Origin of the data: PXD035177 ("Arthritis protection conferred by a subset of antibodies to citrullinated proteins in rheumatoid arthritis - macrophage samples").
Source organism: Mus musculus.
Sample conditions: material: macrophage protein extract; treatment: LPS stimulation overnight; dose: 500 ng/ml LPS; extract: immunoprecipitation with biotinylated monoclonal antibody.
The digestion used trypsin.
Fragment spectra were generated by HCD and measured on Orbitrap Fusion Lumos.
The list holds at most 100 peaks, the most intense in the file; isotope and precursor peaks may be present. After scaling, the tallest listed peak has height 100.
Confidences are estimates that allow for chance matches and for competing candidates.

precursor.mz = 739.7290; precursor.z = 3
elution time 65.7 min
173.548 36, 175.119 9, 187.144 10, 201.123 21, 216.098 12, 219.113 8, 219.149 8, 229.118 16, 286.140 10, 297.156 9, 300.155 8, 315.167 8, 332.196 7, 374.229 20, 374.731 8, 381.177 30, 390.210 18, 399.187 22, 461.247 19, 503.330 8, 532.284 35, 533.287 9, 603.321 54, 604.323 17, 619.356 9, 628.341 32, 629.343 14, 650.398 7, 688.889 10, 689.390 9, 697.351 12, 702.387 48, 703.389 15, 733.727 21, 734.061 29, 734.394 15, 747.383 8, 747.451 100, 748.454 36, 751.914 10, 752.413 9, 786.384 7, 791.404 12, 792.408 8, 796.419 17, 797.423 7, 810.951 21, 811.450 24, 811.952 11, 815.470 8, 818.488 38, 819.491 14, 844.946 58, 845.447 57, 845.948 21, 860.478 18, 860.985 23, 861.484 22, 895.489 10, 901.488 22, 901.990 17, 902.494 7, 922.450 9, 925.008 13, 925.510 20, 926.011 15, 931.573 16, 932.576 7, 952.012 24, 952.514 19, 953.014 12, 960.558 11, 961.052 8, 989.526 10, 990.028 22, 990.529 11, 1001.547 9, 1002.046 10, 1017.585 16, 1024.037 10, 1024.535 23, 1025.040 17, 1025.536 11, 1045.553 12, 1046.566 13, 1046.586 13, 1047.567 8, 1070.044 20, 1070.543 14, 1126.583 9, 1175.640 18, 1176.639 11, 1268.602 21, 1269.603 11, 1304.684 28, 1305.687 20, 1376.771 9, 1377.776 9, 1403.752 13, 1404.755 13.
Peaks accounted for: 201.12 = int. VT, 216.10 = b2, 229.12 = int. EV, 286.14 = int. GEV, 297.16 = b3-18, 315.17 = b3, 374.23 = y6^2, 374.73 = y6^2 13C, 399.19 = b4-17, 503.33 = y4, 650.40 = y5, 697.35 = b7-18, 733.73 = precursor-18^3, 734.06 = precursor-18^3 13C, 734.39 = precursor-18^3 13C2, 747.45 = y6, 748.45 = y6 13C, 751.91 = y13^2, 752.41 = y13^2 13C, 796.42 = b8-18, 797.42 = b8-18 13C, 818.49 = y7, 819.49 = y7 13C, 844.95 = y15^2, 845.45 = y15^2 13C, 845.95 = y15^2 13C2, 895.49 = b9-18, 901.49 = y16^2, 901.99 = y16^2 13C, 902.49 = y16^2 13C2, 931.57 = y8, 932.58 = y8 13C, 952.01 = y17^2, 952.51 = y17^2 13C, 953.01 = y17^2 13C2, 1001.55 = y18^2, 1002.05 = y18^2 13C, 1024.54 = b10-18, 1025.54 = b10-18 13C, 1175.64 = y10, 1176.64 = y10 13C, 1268.60 = b12-18, 1269.60 = b12-18 13C, 1304.68 = y11, 1403.75 = y12, 1404.76 = y12 13C
Likeliest peptide: QSVTIGEVVEEDLAPFSLRK (99%)
Modified residues: none
Molecular formula: C98H161N25O33
Monoisotopic mass: 2216.1689 Da
Intensity explained: 51%
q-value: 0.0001
Source protein: E3 ubiquitin-protein ligase RNF213 (Rnf213, E9Q555)
Residues: 2238-2257
Protein's organism: Mus musculus
Precursor neutral mass: 2216.165 Da
Another precursor seems to contribute: LGEYGFQNAILVR, charge 2, m/z 740.40; its peaks: 175.12 = y1, 300.16 = b3, 960.56 = y8, 1017.59 = y9, 1305.69 = b12